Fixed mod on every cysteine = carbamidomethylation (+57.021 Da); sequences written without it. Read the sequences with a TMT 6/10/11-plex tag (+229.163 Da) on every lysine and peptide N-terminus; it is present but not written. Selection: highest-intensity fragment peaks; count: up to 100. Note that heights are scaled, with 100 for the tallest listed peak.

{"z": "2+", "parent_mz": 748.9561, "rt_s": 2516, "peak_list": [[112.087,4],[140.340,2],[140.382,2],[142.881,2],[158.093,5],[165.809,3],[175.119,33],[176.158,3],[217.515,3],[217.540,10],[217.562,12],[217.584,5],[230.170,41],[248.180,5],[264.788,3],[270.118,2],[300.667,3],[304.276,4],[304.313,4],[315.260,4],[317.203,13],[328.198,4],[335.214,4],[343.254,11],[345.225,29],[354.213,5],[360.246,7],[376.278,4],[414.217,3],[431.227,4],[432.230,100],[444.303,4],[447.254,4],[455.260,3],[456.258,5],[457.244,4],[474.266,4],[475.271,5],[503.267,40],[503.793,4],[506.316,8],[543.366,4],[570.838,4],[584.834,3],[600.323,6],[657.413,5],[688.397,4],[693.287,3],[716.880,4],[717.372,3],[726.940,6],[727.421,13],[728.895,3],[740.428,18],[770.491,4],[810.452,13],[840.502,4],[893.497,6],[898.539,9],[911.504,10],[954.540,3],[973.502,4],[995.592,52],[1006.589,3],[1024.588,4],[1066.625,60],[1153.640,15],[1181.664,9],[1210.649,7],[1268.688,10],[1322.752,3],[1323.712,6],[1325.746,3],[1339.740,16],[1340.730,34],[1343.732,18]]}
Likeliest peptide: ITVNLPASTPVR (confidence 0.90)
Formula: C64[13C]4H118N17[15N]O19; Monoisotopic mass: 1495.8925 Da; Error: +3.4 ppm; Explained intensity: 18%; Measured neutral mass: 1495.898 Da
Fragment ions:
112.087	immonium R-NH3
158.093	y1-NH3+
175.119	y1+
230.170	whole tag
315.260	a1+
343.254	b1+
354.213	y3-NH3+
444.303	b2+
455.260	y4-NH3+
543.366	b3+
657.413	b4+
727.421	y7+
770.491	b5+
840.502	y8+
954.540	y9+

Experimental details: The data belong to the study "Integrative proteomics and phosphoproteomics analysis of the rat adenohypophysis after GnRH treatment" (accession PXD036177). The sample is from Rattus norvegicus. Sample details: material: adenohypophysis; multiplexed conditions: negative control and GnRH (gonadorelin) treated. Protease for the digest: trypsin. Peptides were fragmented with HCD and the spectra were recorded on Q Exactive HF.